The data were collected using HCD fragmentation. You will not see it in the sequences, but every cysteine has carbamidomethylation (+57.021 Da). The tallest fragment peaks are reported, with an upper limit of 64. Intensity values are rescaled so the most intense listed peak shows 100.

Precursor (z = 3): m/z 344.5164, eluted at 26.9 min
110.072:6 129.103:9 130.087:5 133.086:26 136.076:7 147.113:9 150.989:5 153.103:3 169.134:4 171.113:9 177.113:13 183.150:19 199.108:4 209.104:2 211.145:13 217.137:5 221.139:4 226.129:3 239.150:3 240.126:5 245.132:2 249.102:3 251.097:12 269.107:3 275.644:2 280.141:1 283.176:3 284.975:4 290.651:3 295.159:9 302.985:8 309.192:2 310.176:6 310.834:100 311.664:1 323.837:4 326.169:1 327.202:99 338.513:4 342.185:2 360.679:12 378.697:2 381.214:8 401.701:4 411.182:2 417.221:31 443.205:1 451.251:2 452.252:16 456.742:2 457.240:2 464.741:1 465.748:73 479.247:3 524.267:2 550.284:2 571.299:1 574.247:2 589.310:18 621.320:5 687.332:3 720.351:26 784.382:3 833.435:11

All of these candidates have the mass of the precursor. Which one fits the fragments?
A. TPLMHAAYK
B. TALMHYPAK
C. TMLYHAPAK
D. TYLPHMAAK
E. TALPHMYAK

A, that is, TPLMHAAYK. Series b and y, matched ions: 14 for A, 3 for B, 2 for C, 2 for D and 4 for E.

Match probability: 99%
Peak assignments: 110.072 immonium H | 129.103 y1-H2O | 130.087 y1-NH3 | 136.076 immonium Y | 147.113 y1 | 171.113 a2 | 199.108 b2 | 280.141 int(HAA) | 290.651 b5^2 | 295.159 y5^2 | 310.176 y2 | 310.834 y8^3 | 326.169 b6^2 | 338.513 prec-H2O^3 | 342.185 int(PLM) | 360.679 y6^2 | 381.214 y3 | 411.182 int(MHAA) | 417.221 y7^2 | 443.205 int(HAAY) | 452.252 y4 | 465.748 y8^2 | 479.247 int(PLMH) | 550.284 int(PLMHA) | 589.310 y5 | 621.320 int(PLMHAA) | 720.351 y6 | 833.435 y7